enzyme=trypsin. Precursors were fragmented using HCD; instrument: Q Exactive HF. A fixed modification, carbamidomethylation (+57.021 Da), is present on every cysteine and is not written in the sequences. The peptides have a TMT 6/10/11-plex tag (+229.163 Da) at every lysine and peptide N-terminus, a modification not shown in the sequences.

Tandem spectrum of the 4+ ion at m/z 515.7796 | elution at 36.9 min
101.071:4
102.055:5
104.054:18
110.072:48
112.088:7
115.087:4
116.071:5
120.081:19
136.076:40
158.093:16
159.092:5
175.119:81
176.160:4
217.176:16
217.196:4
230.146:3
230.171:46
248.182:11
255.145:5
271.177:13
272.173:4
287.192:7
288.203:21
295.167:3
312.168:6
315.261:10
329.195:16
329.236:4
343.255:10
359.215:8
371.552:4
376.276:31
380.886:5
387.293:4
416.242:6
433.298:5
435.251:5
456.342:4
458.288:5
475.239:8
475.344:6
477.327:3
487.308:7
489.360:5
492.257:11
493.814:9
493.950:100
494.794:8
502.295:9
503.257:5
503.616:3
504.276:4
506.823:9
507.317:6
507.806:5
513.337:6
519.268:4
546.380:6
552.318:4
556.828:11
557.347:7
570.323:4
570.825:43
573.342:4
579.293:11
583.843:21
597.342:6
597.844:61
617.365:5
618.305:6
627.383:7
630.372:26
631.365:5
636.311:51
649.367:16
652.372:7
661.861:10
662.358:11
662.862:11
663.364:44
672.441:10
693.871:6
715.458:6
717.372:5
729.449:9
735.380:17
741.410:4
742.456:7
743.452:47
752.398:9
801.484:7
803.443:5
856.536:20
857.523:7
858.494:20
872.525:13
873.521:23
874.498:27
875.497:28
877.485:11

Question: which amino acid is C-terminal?
R (arginine).

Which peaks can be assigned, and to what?
175.119 = y1 +R, 272.173 = y2 +P, 329.195 = y3 +G, 492.257 = y4 +Y, 579.293 = y5 +S, 636.311 = y6 +G, 735.380 = y7 +V, 343.255 = b1 +I, 597.844 = b6^2, 663.364 = b7^2 +M, 741.410 = b9^2 +VG, 158.093 = y1-NH3, 255.145 = y2-NH3, 312.168 = y3-NH3, 618.305 = y6-H2O, 717.372 = y7-H2O, 315.261 = a1, 104.054 = immonium M, 112.088 = immonium R-NH3, 136.076 = immonium Y, 230.171 = tag ion

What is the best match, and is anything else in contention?
IDKTDYMVGSYGPR
Match confidence: 99%
Next best: none in contention

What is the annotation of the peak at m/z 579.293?
At m/z 579.293: y5, corresponding to the last 5 residues (SYGPR), charge 1+.

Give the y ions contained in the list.
y1, y2, y3, y4, y5, y6 and y7.